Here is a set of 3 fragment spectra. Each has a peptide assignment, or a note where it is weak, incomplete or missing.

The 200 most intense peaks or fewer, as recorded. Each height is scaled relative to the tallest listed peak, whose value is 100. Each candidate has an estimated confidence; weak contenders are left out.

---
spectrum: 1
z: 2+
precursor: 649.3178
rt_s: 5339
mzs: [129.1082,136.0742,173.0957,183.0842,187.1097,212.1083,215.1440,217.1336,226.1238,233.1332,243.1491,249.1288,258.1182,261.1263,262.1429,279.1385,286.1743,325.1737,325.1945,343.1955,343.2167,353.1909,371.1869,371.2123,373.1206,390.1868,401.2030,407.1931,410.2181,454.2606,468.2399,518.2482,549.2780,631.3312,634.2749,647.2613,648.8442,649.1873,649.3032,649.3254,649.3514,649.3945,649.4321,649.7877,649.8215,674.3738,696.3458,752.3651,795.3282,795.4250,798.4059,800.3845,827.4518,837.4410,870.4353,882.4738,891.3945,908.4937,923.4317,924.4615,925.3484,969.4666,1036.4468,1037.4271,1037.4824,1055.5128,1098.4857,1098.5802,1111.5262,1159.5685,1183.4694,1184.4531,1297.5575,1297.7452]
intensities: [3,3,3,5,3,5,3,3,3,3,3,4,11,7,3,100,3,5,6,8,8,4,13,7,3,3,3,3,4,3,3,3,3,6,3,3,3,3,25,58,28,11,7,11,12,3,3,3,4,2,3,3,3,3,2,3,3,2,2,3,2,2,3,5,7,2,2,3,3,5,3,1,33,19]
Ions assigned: b(8) 1037.4824, b(2)-18 243.1491, b(4) 518.2482, b(3) 390.1868, b(7)-17 891.3945
Matches:
1. FLEQSM[Oxidation]RENK - 75%
Neutral mass: 1296.621 Da

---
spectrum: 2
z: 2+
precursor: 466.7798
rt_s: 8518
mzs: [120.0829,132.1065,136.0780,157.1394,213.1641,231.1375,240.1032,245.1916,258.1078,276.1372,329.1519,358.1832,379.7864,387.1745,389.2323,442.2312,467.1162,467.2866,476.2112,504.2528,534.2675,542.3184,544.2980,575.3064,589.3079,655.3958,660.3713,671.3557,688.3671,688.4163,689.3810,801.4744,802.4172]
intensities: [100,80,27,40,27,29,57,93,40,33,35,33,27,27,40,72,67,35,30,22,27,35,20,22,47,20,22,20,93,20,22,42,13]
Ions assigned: y(6) 801.4744, y(3) 389.2323, y(4) 575.3064, y(5) 688.4163, b(4) 544.2980, y(5)-17 671.3557
Matches:
1. MIIWLEK - 90%
Precursor mass error: +26.7 ppm
Matched intensity: 12%
Neutral mass: 931.545 Da
Order not fixed by the main ion series: L5-K7

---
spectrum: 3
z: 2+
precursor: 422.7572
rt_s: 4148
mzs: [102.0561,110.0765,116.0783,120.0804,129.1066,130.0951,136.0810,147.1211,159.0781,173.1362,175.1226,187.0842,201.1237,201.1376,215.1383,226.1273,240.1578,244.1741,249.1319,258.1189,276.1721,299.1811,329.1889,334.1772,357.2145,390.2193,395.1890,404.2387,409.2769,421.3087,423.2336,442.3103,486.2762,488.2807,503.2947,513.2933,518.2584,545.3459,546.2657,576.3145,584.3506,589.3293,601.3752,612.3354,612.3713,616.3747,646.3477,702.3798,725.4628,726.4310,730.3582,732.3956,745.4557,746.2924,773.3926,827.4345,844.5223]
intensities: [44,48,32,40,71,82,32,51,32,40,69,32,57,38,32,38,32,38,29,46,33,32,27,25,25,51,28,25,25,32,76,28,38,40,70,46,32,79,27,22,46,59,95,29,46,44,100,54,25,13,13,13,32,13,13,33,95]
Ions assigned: y(5) 589.3293, y(4) 488.2807, y(2) 244.1741, b(3) 357.2145
Matches:
1. RVTIMPK - 60%
Neutral mass: 843.500 Da

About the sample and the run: The biological source of the sample is Mus musculus. The study asks how a p300 S89A knock-in point mutation, which shifts beta-catenin coactivator usage from p300 to CBP, changes the mouse intestine. Global label-free proteomics of intestinal tissue compared S89A knock-in mice with wild type mice. Methanol whole-cell extracts of mouse intestinal tissue, dried and trypsin-digested, desalted; nanoLC on a 700 mm C18 ULTRON HF-ODS column with a TripleTOF 5600; label-free quantification with 2DICAL and a Mascot search. enzyme=trypsin. The peptides were measured on TripleTOF 5600.